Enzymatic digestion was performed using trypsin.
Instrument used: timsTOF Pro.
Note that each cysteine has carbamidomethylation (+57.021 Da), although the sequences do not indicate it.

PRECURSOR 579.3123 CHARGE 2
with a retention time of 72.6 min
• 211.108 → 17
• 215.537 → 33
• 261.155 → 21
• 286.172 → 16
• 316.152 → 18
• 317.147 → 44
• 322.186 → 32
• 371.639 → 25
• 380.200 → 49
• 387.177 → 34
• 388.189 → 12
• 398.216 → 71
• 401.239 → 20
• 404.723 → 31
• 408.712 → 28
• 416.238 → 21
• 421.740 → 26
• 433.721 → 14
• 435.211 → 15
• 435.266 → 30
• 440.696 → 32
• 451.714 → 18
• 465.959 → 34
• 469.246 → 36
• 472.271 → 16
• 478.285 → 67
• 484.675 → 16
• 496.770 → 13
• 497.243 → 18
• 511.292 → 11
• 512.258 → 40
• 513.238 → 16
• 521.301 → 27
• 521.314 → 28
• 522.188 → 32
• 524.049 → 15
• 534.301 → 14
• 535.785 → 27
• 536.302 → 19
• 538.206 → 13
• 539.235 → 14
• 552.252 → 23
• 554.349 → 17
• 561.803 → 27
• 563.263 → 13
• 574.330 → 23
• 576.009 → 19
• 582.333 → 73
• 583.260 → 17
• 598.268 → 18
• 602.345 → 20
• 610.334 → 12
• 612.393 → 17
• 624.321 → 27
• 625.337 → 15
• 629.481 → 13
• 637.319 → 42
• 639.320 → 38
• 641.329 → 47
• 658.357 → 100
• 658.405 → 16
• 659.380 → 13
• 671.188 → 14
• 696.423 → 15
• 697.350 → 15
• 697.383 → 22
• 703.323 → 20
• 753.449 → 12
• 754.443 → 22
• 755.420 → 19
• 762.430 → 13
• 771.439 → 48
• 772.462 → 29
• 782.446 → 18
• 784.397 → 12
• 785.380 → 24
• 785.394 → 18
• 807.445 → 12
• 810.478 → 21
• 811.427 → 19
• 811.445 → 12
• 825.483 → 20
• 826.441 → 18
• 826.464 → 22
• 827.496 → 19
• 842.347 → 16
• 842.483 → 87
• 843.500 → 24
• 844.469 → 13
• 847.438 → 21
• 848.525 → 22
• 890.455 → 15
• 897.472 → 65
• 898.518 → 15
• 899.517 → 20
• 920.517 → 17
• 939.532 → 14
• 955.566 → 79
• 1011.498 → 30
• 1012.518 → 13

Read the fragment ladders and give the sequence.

The neutral mass is 1156.610 Da for the 2+ precursor at m/z 579.3123.

y ions in order from the C-terminus, measured from water plus a proton (19.018):
y2 261.155: +242.137 = perhaps E + L/I, or K + N (order unknown)
y4 521.314: +260.159 = perhaps F + L/I (order unknown)
y5 658.357: +137.043 = H
y6 771.439: +113.082 = L/I
y7 842.483: +71.044 = A
y8 955.566: +113.083 = L/I
Final y -> MH+: 202.05 = perhaps D + S (order unknown)

b-ion series, N-terminus onward, starting at 1.007 (a proton):
b ion 316.152: +315.145 = an unresolved gap
b ion 387.177: +71.025 = A
b ion 637.319: +250.142 = perhaps H + L/I (order unknown)
b ion 784.397: +147.078 = F
b ion 897.472: +113.075 = L/I
b ion 1011.498: +114.026 = N
Whole peptide (MH+, less water) minus the last b ion: 128.11 = K

That gives [202.05]LALHFLNK; these steps do not settle the rest. L = Leu or Ile.

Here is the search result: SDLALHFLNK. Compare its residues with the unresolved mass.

202.05 Da is SD, whose residues add up to 202.059.
Whole peptide: calculated 1156.624 Da, measured 1156.610.

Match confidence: very high, 99%
Peak annotations:
* 658.357 = y5
* 842.483 = y7
* 955.566 = y8
* 398.216 = LHF internal
* 478.285 = y8++
* 897.472 = b8
* 771.439 = y6
* 641.329 = y5-NH3
* 637.319 = b6
* 512.258 = HFLN internal
* 387.177 = b4
* 322.186 = ALH internal
* 1011.498 = b9
* 435.266 = LALH internal
* 521.314 = y4
* 421.740 = y7++
* 261.155 = y2
* 316.152 = b3
* 784.397 = b7